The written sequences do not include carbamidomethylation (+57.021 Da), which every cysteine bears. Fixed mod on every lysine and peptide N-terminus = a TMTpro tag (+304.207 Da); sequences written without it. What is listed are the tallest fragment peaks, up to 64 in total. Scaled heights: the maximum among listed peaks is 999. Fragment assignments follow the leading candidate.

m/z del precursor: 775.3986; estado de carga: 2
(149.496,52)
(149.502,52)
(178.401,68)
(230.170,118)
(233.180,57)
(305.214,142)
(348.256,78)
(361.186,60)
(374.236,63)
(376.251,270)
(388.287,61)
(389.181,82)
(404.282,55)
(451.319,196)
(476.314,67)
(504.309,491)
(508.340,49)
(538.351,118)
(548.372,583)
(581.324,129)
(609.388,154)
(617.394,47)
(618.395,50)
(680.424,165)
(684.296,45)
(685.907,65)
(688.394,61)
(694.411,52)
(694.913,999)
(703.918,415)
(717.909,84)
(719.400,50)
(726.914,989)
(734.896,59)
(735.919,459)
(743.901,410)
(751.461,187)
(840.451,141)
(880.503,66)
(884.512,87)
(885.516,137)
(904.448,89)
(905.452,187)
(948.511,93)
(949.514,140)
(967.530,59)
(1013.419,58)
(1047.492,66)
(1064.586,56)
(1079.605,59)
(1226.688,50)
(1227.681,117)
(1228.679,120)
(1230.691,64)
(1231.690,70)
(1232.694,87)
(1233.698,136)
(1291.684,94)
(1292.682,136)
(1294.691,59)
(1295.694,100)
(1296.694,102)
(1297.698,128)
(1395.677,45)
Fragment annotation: cleaved tag (305.21), a1 (348.26), b1 (376.25), y1 (451.32), a2 (476.31), b2 (504.31), y2 (548.37), y3-H3PO4 (617.39), b4 (688.39), b6-H3PO4 (904.45), y6-H3PO4 (948.51)
Candidates, best first: {"AQPSM[+15.9949]S[+79.9663]PK": "98%"}
Mods: oxidation on M5 and phosphorylation on S6
Molecular formula: C51[13C]14H111N12[15N]4O22PS
Error: -2.7 ppm
Share of listed intensity explained: 22%
Cleavages seen: 5 of 7
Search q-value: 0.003
From protein: Cytoplasmic 60S subunit biogenesis factor ZNF622 (ZNF622, Q969S3)
Residues whose order the peaks leave open: P3-S4, M5-S6

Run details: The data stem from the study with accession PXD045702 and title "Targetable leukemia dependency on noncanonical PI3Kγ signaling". Sample source (organism): Homo sapiens. Urea lysis, reduction/alkylation, LysC/trypsin digestion, TMTpro-18plex labelling, Fe-NTA phosphopeptide enrichment (mini-phos), StageTip desalting; nanoLC on Accucore C18 column, Orbitrap Fusion Lumos with FAIMSpro, high-resolution MS2. Sample details: extract: phosphopeptide enrichment (Fe-NTA). Proteins were subjected to digestion with trypsin. Fragment spectra were generated by HCD and measured on Orbitrap Fusion Lumos.